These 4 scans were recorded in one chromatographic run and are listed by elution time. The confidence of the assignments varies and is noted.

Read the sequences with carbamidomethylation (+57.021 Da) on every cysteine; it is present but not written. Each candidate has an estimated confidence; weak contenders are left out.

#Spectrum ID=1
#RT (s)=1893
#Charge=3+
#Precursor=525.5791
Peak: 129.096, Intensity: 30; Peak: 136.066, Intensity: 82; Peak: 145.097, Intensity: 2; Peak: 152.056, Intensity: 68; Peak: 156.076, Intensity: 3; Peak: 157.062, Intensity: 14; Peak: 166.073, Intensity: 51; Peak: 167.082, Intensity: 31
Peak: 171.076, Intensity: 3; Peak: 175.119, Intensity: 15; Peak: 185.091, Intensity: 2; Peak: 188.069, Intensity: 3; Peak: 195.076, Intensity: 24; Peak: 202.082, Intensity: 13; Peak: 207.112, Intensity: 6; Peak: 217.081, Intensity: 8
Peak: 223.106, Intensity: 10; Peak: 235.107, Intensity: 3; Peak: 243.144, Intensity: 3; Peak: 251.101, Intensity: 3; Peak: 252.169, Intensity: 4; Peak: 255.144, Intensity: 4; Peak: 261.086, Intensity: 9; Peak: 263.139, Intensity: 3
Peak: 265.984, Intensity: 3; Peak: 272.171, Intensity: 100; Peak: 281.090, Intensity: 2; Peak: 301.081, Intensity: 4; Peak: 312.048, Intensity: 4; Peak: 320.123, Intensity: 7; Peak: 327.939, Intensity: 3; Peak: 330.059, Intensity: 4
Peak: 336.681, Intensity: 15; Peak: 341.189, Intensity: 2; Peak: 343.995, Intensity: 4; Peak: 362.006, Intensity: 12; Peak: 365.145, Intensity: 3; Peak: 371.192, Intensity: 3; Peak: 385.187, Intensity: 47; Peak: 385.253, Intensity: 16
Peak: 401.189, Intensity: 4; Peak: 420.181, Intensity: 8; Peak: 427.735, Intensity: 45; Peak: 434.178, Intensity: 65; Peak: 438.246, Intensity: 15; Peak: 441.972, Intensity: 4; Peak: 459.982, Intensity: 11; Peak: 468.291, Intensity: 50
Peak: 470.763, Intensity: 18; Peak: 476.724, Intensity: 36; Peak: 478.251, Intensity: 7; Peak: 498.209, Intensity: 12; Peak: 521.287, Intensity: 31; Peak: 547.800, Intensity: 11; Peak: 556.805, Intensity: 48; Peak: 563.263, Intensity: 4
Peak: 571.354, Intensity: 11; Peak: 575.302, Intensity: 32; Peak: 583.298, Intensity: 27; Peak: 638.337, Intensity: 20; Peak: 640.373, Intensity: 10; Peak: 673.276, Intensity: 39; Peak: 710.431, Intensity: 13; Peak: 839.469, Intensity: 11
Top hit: NSYATTENKT(+79.97)LPR (confidence 99%)
Precursor mass error: +1.1 ppm
Bond coverage: 5 of 12
Identified fragments: y(1) = 175.12, y(2) = 272.17, y(3) = 385.25, b(2) = 202.08, b(3) = 365.15, y(2)-NH3 = 255.14, y(4)-H3PO4 = 468.29, y(6)-H3PO4 = 710.43, y(7)-H3PO4 = 839.47, y(8)-H3PO4++ = 470.76, y(9)-H3PO4++ = 521.29, y(10)-H3PO4++ = 556.81, y(11)-H3PO4++ = 638.34

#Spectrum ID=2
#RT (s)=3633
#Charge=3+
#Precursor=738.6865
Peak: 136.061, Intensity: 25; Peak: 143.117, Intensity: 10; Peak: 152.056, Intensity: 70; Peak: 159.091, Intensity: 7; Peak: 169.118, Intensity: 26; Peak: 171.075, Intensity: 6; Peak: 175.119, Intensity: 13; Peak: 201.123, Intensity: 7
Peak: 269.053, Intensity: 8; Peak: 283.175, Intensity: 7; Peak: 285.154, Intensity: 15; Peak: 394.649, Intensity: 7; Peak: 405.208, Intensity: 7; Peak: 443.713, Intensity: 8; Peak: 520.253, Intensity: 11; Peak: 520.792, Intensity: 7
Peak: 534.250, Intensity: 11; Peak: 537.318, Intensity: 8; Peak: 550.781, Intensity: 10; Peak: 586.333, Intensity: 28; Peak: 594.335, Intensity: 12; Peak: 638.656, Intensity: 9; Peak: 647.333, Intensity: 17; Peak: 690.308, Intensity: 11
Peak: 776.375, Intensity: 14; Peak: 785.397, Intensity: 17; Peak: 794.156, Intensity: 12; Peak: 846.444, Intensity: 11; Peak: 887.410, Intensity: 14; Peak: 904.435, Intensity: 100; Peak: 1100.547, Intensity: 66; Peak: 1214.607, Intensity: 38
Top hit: ST(+79.97)PPPNNLVNPVQELETER (confidence 75%) or S(+79.97)TPPPNNLVNPVQELETER (confidence 25%)
These differ only in where the modification sits.
Identified fragments under the best match: y(1) = 175.12, y(3) = 405.21, y(4) = 534.25, y(5) = 647.33, y(6) = 776.38, y(7) = 904.44, y(9) = 1100.55, y(9)++ = 550.78, y(10) = 1214.61, b(2) = 269.05, y(7)-NH3 = 887.41, y(7)-H2O++ = 443.71, b(2)-H3PO4 = 171.08, int PPPNN = 520.25

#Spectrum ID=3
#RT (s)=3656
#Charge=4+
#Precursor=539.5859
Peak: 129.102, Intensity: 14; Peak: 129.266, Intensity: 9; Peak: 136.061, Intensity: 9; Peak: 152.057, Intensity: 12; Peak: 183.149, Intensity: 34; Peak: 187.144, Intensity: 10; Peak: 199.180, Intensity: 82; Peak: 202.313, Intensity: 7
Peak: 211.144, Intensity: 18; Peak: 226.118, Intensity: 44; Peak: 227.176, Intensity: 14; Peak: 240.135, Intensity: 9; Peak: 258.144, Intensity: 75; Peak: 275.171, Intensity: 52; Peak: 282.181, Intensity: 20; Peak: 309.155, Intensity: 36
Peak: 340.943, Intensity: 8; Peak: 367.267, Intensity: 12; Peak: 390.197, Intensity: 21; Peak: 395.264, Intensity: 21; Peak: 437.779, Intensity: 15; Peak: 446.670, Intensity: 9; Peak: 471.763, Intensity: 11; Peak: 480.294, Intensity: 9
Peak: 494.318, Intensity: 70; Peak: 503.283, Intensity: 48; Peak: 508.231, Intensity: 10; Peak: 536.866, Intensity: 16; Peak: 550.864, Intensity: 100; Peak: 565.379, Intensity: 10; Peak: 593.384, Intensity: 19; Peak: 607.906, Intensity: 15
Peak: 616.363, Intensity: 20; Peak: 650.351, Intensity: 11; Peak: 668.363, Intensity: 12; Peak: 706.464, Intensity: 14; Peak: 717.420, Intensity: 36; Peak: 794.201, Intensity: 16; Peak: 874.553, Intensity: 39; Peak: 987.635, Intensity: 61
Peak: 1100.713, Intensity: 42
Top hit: LLKTHLPLALLPQTLLDQK (confidence 95%)
Precursor mass error: +0.2 ppm
Bond coverage: 11 of 18
Identified fragments: y(2) = 275.17, y(3) = 390.20, y(4) = 503.28, y(5) = 616.36, y(6) = 717.42, y(8)++ = 471.76, b(2) = 227.18, b(5) = 593.38, b(6) = 706.46, b(9) = 987.64, b(9)++ = 494.32, b(10) = 1100.71, b(10)++ = 550.86, y(1)-H2O = 129.10, y(2)-NH3 = 258.14, b(16)-H2O++ = 874.55, a(2) = 199.18, a(5) = 565.38, int LP-CO = 183.15, int LP = 211.14, int PQ = 226.12, int PLA = 282.18, int LPLA = 395.26, int LKTH = 480.29, int PQTLLD = 668.36

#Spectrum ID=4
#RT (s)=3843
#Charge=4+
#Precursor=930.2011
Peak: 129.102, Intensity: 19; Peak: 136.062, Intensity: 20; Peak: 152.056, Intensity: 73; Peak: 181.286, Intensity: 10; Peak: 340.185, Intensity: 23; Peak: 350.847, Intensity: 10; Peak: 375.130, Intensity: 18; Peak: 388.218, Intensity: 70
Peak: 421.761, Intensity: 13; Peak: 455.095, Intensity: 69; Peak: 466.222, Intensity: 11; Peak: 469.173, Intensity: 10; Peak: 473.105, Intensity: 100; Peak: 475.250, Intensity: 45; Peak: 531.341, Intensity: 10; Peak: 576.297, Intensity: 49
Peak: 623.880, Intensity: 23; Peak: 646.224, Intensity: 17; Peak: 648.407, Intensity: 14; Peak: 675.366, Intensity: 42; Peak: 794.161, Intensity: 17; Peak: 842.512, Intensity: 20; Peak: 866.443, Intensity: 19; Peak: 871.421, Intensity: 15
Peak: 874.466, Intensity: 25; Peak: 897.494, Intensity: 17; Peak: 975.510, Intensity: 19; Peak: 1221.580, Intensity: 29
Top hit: APS(+79.97)VANVGSHCDLSLKIPEISIQDMTAQVTSPSGK (confidence 35%) or APSVANVGS(+79.97)HCDLSLKIPEISIQDMTAQVTSPSGK (confidence 30%) or APSVANVGSHCDLS(+79.97)LKIPEISIQDMTAQVTSPSGK (confidence 20%)
These differ only in where the modification sits.
Identified fragments under the best match: y(4) = 388.22, y(5) = 475.25, y(6) = 576.30, y(7) = 675.37, y(9) = 874.47, y(10) = 975.51, y(12) = 1221.58, b(24)+++ = 871.42, y(1)-H2O = 129.10, b(17)-H3PO4++ = 866.44, int IPE = 340.19, int QDM = 375.13

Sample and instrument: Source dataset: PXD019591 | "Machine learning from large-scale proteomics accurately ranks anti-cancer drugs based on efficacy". Source organism: Homo sapiens. Sample details: material: cancer cell line. Digestion enzyme: trypsin. Run on Q Exactive Plus.